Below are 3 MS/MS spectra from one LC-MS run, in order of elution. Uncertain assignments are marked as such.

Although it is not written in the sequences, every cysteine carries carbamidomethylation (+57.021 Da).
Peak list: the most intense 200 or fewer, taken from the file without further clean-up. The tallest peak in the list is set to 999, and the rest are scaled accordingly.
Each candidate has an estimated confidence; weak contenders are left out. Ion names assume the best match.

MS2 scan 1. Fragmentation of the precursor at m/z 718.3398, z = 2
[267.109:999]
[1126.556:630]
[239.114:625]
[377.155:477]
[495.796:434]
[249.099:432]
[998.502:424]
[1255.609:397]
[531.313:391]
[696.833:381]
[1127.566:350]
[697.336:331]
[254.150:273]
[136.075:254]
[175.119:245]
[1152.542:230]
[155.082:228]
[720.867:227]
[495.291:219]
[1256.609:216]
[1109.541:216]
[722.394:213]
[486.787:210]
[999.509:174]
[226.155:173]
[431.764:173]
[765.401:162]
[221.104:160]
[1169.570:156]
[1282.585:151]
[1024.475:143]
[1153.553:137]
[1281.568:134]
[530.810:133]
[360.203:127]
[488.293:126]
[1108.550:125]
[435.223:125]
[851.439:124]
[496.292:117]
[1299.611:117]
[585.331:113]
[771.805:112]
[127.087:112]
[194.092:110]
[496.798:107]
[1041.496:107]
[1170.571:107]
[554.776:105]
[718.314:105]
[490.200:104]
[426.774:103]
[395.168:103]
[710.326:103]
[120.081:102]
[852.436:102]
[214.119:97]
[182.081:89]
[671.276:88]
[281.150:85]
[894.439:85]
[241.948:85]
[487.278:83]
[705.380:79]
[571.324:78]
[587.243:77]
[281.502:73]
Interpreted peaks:
imm F	120.081
imm Y	136.075
y1	175.119
a2	239.114
b2-H2O	249.099
b2	267.109
y3	360.203
b3-H2O	377.155
b3	395.168
b5	671.276
y6	765.401
y7	894.439
y8-NH3	1024.475
y8	1041.496
y9-NH3	1152.542
y9-NH3 M+1	1153.553
y9	1169.570
y9 M+1	1170.571
y10-NH3	1281.568
Rank 1: HEQFEAYK[Carbamyl]ANR (45%)

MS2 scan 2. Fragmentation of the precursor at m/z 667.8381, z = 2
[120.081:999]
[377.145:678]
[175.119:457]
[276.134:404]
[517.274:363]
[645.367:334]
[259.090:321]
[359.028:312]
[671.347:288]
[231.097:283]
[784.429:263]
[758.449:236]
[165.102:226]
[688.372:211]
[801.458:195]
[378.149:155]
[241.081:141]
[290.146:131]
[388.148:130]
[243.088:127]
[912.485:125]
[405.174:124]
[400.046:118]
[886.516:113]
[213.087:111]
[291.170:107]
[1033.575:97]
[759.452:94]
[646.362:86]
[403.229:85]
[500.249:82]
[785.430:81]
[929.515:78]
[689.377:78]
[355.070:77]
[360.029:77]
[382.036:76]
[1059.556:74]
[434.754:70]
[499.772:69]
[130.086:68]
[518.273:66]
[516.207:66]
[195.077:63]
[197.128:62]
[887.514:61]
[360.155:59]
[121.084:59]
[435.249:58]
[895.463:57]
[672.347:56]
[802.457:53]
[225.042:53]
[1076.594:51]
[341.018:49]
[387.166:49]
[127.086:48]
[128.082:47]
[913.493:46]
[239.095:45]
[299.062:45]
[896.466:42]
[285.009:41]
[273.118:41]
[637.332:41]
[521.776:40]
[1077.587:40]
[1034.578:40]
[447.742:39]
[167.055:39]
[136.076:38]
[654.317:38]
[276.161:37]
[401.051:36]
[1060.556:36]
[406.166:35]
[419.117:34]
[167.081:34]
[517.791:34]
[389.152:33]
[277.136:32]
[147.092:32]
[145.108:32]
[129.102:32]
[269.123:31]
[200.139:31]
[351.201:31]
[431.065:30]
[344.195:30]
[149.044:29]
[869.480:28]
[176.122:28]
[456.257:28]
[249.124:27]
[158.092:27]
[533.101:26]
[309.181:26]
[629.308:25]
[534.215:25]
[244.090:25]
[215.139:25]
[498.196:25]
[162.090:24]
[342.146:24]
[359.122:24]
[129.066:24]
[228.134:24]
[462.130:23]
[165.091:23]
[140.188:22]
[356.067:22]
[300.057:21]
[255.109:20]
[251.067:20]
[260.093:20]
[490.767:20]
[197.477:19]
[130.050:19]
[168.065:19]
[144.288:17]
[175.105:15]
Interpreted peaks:
imm F	120.081
imm F M+1	121.084
y1-NH3	158.092
y1	175.119
y1 M+1	176.122
int NI-CO	200.139
int NI	228.134
a2	231.097
b2-H2O	241.081
b2	259.090
b2 M+1	260.093
y2-NH3	273.118
int FQ	276.134
int FQ M+1	277.136
y2	290.146
int EFQ-H2O	387.166
b3-H2O	388.148
b3-H2O M+1	389.152
y3	403.229
int EFQ	405.174
b3	406.166
y7-H2O++	456.257
y4-NH3	500.249
b4-H2O	516.207
y4	517.274
y4 M+1	518.273
b4	534.215
y5-NH3	671.347
y5-NH3 M+1	672.347
y5	688.372
y5 M+1	689.377
y6-NH3	784.429
y6-NH3 M+1	785.430
y6	801.458
y6 M+1	802.457
y7-NH3	912.485
y7-NH3 M+1	913.493
y7	929.515
y8-NH3	1059.556
y8-NH3 M+1	1060.556
y8	1076.594
Rank 1: EEFQIK[Carbamyl]NIDR (90%)

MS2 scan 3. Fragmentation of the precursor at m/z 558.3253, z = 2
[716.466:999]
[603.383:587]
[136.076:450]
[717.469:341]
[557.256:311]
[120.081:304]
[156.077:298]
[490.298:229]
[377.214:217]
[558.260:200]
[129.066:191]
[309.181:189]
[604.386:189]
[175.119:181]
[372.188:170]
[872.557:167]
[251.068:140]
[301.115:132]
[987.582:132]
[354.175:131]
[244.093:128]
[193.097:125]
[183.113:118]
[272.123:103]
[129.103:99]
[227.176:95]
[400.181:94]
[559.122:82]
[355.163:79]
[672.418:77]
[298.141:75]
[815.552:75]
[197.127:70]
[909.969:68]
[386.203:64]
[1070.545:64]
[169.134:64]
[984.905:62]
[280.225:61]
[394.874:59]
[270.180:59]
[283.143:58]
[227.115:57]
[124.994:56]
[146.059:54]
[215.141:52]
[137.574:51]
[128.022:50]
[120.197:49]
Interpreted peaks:
b2	129.066
y1	175.119
int IT-H2O	197.127
int IT	215.141
int IL	227.176
b3	244.093
int GVI	270.180
int N[Deamidated]GV	272.123
b4	301.115
a5	372.188
y3	377.214
b5	400.181
y4	490.298
y5	603.383
y5 M+1	604.386
y6	716.466
y6 M+1	717.469
y8	872.557
y9	987.582
Rank 1: GAN[Deamidated]GVILITTR (99%)

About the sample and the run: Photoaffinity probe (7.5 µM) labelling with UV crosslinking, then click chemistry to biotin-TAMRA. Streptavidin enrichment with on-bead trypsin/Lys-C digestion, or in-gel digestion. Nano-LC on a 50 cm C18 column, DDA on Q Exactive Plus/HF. The protease here was trypsin.